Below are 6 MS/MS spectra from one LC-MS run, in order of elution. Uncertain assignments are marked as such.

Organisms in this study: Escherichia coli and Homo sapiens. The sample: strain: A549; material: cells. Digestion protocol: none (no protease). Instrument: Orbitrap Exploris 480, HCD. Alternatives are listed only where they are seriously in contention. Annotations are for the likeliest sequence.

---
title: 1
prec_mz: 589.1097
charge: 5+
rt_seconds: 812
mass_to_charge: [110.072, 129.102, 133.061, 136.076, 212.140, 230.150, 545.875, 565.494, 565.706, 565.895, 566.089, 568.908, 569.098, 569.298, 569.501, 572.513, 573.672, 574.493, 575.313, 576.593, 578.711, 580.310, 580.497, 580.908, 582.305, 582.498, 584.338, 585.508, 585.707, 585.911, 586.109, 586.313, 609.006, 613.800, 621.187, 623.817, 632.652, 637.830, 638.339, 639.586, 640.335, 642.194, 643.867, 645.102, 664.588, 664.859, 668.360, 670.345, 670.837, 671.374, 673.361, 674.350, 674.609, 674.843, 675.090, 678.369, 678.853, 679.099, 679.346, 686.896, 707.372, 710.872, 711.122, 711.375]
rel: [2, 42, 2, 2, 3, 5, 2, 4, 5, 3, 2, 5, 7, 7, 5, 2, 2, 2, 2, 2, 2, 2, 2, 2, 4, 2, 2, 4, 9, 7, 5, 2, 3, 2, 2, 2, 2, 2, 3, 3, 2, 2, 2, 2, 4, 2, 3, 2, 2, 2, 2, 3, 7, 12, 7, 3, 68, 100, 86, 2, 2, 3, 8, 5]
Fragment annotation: -
Putative peptide: no confident match

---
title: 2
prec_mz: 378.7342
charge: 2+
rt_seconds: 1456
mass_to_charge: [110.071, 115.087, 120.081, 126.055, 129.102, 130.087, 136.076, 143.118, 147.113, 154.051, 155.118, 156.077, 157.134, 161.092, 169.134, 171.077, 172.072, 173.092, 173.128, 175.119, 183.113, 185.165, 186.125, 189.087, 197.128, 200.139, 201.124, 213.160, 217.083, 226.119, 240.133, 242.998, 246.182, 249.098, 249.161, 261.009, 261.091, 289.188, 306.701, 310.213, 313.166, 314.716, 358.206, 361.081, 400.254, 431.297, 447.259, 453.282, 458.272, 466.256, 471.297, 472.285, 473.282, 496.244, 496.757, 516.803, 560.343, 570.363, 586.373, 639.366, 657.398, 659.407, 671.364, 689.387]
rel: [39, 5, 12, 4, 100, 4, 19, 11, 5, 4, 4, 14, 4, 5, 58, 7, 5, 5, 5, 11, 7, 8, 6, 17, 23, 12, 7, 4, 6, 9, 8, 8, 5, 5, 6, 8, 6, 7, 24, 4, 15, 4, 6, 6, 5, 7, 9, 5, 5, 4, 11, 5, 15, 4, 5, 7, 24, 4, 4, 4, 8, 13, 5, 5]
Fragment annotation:
m/z 147.113: y1+ +K
m/z 447.259: y4+ +TQA
m/z 560.343: y5+ +L
m/z 659.407: y6+ +V
m/z 197.128: b2+ +PV
m/z 310.213: b3+ +L
m/z 129.102: y1-H2O+
m/z 130.087: y1-NH3+
m/z 200.139: y2-H2O+
m/z 201.124: y2-NH3+
m/z 169.134: a2+
Putative peptide: PVLTQAK
P(correct): 70%

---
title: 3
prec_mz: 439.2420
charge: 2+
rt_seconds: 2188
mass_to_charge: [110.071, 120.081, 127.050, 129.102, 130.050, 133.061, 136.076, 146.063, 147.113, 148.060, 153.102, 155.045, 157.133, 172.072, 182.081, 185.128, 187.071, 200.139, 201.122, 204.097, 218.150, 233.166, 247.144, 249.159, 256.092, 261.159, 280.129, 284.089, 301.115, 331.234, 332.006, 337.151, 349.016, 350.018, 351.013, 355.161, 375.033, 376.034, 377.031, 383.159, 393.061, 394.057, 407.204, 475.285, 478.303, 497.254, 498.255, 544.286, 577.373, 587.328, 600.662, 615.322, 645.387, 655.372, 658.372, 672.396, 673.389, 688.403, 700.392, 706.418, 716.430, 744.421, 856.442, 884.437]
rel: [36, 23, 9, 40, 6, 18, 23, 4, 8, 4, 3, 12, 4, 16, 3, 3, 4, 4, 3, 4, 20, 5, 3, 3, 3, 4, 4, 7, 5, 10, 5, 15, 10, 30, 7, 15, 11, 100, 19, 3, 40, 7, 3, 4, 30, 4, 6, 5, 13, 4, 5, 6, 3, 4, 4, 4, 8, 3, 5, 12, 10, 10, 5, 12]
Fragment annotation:
m/z 147.113: y1+ +K
m/z 218.150: y2+ +A
m/z 331.234: y3+ +L
m/z 478.303: y4+ +F
m/z 577.373: y5+ +V
m/z 706.418: y6+ +E
m/z 172.072: b2+ +GN
m/z 301.115: b3+ +E
m/z 129.102: y1-H2O+
m/z 200.139: y2-H2O+
m/z 201.122: y2-NH3+
m/z 688.403: y6-H2O+
m/z 155.045: b2-NH3+
m/z 284.089: b3-NH3+
m/z 383.159: b4-NH3+
m/z 120.081: immonium F
Putative peptide: GNEVFLAK
P(correct): 99%
PTMs: none

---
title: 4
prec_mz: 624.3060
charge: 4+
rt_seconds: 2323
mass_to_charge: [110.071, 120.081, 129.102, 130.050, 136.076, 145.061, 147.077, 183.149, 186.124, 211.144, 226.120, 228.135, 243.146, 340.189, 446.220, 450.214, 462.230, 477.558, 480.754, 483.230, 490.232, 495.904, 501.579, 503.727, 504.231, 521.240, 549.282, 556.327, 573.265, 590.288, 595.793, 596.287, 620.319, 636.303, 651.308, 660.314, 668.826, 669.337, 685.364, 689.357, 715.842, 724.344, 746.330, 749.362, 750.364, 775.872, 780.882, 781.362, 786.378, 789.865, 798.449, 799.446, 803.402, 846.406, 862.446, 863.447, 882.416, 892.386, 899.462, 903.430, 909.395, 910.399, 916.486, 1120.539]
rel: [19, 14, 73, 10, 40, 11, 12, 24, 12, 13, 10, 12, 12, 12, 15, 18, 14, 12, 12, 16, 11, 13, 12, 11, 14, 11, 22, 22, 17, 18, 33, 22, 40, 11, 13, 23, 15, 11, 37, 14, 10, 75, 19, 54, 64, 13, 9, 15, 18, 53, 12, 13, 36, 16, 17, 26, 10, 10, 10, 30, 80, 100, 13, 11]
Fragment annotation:
m/z 462.230: y4+
m/z 590.288: y5+ +Q
m/z 689.357: y6+ +V
m/z 803.402: y7+ +N
m/z 916.486: y8+ +L
m/z 636.303: y16+++
m/z 595.793: b10++
m/z 660.314: b11++ +E
m/z 724.344: b12++ +Q
m/z 483.230: b12+++
m/z 789.865: b13++ +M
m/z 846.406: b14++ +L
m/z 903.430: b15++ +N
m/z 573.265: y5-NH3+
m/z 786.378: y7-NH3+
m/z 899.462: y8-NH3+
m/z 651.308: b11-H2O++
Putative peptide: RGRMSMKEVDEQMLNVQNKNS
P(correct): 90%
PTMs: none
Looks chimeric with: SGETAKGDYPLEAVRM[+15.9949]Q, 3+, precursor 623.30. Ions: b2+ 145.061, y1+ 147.077, y3+ 450.214, y4+ 549.282, y5+ 620.319, b8+ 746.330, y6+ 749.362, y7+ 862.446, b9+ 909.395

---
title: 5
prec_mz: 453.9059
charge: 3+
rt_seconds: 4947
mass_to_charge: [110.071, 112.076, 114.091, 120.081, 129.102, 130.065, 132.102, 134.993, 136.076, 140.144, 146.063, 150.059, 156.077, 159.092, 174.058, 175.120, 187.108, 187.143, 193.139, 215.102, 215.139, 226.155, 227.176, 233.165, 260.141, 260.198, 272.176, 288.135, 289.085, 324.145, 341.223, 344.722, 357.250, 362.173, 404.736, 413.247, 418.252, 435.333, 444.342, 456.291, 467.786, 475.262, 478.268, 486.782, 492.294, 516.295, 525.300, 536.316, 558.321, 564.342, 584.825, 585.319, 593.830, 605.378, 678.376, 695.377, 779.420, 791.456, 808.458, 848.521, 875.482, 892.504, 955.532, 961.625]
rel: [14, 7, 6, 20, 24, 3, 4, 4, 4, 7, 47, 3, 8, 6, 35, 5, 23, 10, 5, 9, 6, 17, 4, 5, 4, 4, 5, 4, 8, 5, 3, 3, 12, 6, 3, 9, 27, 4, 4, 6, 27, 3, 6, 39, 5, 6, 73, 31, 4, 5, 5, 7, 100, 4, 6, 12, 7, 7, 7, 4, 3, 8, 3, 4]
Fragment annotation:
m/z 156.077: y1+ +H
m/z 413.247: y6++
m/z 486.782: y7++ +F
m/z 536.316: y8++ +V
m/z 593.830: y9++ +D
m/z 174.058: b1+ +[+42.0106]-M
m/z 289.085: b2+ +D
m/z 564.342: y4-NH3+
m/z 695.377: y5-NH3+
m/z 808.458: y6-NH3+
m/z 404.736: y6-NH3++
m/z 955.532: y7-NH3+
m/z 478.268: y7-NH3++
m/z 584.825: y9-H2O++
m/z 585.319: y9-NH3++
m/z 146.063: a1+
m/z 187.108: internal DV-CO
m/z 215.102: internal DV
m/z 362.173: internal DVF
m/z 110.071: immonium H
m/z 120.081: immonium F
Putative peptide: [+42.0106]-MDVFLMIRRH
P(correct): 95%
PTMs: acetylation on the N-terminus

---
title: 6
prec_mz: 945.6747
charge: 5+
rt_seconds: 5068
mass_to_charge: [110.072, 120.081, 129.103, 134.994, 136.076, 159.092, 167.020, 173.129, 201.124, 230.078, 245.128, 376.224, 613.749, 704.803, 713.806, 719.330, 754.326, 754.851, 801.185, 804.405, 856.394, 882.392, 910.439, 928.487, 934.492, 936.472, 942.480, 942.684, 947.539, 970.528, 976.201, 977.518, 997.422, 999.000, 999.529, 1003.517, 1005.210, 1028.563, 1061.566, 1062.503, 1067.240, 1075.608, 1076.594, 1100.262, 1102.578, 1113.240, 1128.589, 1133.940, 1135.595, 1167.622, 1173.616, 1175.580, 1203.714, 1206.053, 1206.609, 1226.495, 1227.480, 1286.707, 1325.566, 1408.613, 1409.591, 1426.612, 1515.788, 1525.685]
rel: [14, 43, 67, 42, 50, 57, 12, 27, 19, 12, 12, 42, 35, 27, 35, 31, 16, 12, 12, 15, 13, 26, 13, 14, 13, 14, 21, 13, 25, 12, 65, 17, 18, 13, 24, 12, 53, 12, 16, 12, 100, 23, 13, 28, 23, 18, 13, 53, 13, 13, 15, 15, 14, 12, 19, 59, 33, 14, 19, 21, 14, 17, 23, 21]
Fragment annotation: -
Putative peptide: not identified